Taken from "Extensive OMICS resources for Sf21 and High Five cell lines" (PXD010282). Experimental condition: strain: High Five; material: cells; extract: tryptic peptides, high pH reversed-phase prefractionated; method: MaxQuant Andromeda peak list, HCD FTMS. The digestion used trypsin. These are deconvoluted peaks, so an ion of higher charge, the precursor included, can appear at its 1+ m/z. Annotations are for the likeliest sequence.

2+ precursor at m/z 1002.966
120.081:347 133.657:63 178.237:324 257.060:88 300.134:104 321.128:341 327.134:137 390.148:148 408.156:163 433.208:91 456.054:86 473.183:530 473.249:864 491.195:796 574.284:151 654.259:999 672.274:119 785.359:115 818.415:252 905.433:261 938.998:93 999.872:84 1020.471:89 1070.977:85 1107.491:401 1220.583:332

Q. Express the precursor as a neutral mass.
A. The neutral mass is 2003.917 Da, from (m/z − 1.00728) × 2.

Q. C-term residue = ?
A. Lysine, i.e. K.

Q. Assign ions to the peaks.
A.
120.081	Imm-F
321.128	b2
327.134	int PND
390.148	b3-H2O
408.156	b3
433.208	int SPFT
491.195	b4-H2O
574.284	y5
654.259	b5-H2O
672.274	b5
785.359	b6
818.415	y7
905.433	y8
1020.471	y9
1107.491	y10
1220.583	y11

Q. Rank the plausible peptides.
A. (+42.01)-MFSTYILSDSPFTPNDK, 99%

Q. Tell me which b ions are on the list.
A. b2, b3, b5 and b6.

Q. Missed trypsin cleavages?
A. It has none.